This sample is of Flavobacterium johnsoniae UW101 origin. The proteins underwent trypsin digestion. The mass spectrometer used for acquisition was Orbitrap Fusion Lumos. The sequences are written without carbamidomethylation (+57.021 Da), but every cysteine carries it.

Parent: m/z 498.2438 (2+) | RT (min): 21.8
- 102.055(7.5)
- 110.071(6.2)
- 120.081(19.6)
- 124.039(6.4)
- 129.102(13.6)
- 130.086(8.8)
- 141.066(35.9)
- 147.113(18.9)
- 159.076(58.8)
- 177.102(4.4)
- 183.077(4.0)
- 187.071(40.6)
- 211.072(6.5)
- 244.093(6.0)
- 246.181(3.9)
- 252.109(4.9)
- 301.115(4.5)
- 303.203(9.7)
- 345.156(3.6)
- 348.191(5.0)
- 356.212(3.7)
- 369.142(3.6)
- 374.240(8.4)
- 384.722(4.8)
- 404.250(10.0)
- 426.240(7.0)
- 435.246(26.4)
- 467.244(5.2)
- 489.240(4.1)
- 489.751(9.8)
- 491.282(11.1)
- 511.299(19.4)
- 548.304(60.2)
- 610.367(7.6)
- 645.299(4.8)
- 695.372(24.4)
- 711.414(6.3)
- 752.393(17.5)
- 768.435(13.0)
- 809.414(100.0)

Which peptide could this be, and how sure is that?
GEGGFGSTGVK
Confidence: confident
Other possibilities: none

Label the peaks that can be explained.
- y9, 809.414
- y6, 548.304
- a2, 159.076
- b2, 187.071
- y7, 695.372
- imm(F), 120.081
- y1, 147.113
- y8, 752.393
- y1-H2O, 129.102
- y5, 491.282
- y4, 404.250
- y3, 303.203
- y1-NH3, 130.086
- imm(E), 102.055
- b3, 244.093
- y7++, 348.191
- b4, 301.115
- parent-H2O++, 489.240
- y2, 246.181

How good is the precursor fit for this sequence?
Theory gives m/z 498.2433; the error is then +1.1 ppm.

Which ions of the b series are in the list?
b2, b3 and b4.

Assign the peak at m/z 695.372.
m/z 695.372, ion y7, the last 7 residues (FGSTGVK), charge 1+.

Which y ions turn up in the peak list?
y1, y2, y3, y4, y5, y6, y7, y8 and y9.